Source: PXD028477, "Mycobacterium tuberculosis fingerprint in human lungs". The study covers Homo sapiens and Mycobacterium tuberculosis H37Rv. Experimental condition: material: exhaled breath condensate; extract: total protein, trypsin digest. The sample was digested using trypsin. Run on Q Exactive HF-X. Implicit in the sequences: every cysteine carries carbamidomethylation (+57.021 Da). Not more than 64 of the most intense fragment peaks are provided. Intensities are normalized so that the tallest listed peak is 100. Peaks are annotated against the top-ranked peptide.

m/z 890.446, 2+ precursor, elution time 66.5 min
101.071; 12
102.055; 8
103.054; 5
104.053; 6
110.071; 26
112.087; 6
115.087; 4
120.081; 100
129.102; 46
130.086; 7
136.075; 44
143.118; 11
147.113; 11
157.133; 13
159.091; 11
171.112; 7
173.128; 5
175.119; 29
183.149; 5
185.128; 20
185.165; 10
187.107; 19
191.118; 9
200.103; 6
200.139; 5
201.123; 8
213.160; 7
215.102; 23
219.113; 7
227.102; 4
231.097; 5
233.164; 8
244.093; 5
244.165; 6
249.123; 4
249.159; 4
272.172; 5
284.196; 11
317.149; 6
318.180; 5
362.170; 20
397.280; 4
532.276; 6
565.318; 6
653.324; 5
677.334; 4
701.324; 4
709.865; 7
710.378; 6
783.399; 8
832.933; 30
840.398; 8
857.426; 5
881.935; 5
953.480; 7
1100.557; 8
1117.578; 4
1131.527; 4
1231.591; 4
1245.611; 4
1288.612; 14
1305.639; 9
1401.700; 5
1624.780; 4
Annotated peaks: {"imm. E": 102.055, "imm. M": 104.053, "imm. R-NH3": 112.087, "imm. F": 120.081, "imm. Y": 136.075, "internal LG-CO": 143.118, "internal LG": 171.112, "y1": 175.119, "a2": 187.107, "b2": 215.102, "internal FLG": 318.180, "b3": 362.170, "b5": 532.276, "y4": 565.318, "y10^2": 653.324, "y5-NH3": 677.334, "y11^2": 709.865, "y12^2": 783.399, "y13^2": 832.933, "y6-NH3": 840.398, "y6": 857.426, "p-NH3^2": 881.935, "y7-NH3": 953.480, "y8-NH3": 1100.557, "y8": 1117.578, "y9-NH3": 1231.591, "y10-NH3": 1288.612, "y10": 1305.639, "y11-NH3": 1401.700}
Best candidate: DVFLGMFLYEYARR (99%)
Modified residues: none | Chemical formula: C84H122N20O21S | Calculated mass: 1778.8814 Da | Explained intensity: 58% | Backbone bonds with an ion: 9 of 13 | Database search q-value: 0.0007 | Species: Homo sapiens | Measured neutral mass: 1778.877 Da | Residues the ladder does not order: F7-L8, Y9-E10, Y11-R13